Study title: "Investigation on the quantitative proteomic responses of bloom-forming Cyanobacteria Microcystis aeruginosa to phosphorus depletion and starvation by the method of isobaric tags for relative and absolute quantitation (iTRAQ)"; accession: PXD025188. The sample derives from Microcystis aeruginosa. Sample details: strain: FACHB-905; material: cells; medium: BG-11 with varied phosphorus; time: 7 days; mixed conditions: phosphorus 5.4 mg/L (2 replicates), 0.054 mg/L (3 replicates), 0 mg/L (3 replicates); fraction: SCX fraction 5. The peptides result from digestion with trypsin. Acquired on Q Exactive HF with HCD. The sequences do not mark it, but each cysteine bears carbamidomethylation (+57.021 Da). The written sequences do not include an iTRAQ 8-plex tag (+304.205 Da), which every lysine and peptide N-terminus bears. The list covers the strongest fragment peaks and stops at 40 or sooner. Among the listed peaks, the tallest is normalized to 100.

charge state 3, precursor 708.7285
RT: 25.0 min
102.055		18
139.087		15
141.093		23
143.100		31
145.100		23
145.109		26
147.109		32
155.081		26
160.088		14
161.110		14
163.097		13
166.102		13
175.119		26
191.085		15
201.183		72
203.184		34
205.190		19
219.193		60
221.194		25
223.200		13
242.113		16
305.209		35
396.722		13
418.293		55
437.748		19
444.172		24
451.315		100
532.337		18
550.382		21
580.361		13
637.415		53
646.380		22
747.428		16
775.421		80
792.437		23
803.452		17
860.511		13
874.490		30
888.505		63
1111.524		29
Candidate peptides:
#1 LNNELPGSSN[Deamidated]GVSVK 0.85
Modifications: deamidation on N10 | Chemical formula: C77[13C]14H154N24[15N]2O31 | Monoisotopic mass: 2123.1684 Da | Precursor mass error: -2.2 ppm | Share of listed intensity explained: 46% | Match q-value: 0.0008 | Measured neutral mass: 2123.164 Da | Stretches of unproven order: P6-V12
Peaks accounted for:
- imm. E, 102.055
- internal-PGS, 242.113
- whole tag, 305.209
- b1, 418.293
- internal-PGSSN[Deamidated], 444.172
- y1, 451.315
- b2, 532.337
- y2, 550.382
- y3, 637.415
- b3, 646.380
- a4, 747.428
- b4, 775.421
- a5, 860.511
- b5, 888.505